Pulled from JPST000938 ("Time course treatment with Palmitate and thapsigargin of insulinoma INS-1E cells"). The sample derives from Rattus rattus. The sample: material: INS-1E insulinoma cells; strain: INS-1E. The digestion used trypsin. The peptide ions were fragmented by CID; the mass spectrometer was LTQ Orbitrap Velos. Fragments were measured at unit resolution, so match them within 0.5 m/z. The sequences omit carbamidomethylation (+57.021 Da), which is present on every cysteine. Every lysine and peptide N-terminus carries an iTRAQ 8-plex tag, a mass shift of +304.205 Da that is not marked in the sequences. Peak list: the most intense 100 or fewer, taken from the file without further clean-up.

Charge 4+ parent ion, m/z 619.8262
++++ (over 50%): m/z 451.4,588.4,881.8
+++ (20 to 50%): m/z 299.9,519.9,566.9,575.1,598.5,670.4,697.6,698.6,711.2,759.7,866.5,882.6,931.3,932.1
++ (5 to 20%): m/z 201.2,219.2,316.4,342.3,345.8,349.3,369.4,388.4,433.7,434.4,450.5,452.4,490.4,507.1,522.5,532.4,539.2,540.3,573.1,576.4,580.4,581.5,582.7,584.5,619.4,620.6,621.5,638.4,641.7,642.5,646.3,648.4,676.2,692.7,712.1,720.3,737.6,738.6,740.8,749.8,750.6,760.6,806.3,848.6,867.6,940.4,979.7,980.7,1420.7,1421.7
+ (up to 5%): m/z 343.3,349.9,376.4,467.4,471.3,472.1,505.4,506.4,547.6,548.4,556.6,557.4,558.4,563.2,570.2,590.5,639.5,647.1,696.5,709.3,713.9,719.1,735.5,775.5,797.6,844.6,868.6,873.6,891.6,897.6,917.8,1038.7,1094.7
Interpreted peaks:
m/z 451.4: y1 +K
m/z 598.5: y2 +F
m/z 299.9: y2++
m/z 697.6: y3 +V
m/z 349.3: y3++
m/z 844.6: y4 +M(+15.99)
m/z 471.3: y5++ +P
m/z 1038.7: y6 +P
m/z 519.9: y6++
m/z 584.5: y7++ +E
m/z 641.7: y8++ +D
m/z 692.7: y9++ +T
m/z 749.8: y10++ +N
m/z 638.4: b3 +FEG
m/z 737.6: b4 +V
m/z 369.4: b4++
m/z 866.5: b5 +E
m/z 979.7: b6 +L
m/z 490.4: b6++
m/z 434.4: y1-NH3
m/z 580.4: y2-H2O
m/z 848.6: b5-H2O
m/z 1420.7: b10-H2O
m/z 711.2: b10-H2O++
m/z 759.7: b11-H2O++
m/z 881.8: b13-H2O++
m/z 931.3: b14-H2O++
m/z 639.5: b3 isotope
m/z 698.6: y3 isotope
m/z 738.6: b4 isotope
m/z 867.6: b5 isotope
m/z 980.7: b6 isotope
m/z 1421.7: b10-H2O isotope
Candidate sequences:
1) FEGVELNTDEPPM(+15.99)VFK | 0.99
PTMs: oxidation on M13; Elemental formula: C98[13C]14H174N24[15N]2O34S; Mass error: -2.4 ppm; Share of listed intensity explained: 55%; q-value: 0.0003; Source protein: Ubiquitin carboxyl-terminal hydrolase (Usp14, Q5U2N2); Position in protein: 15-30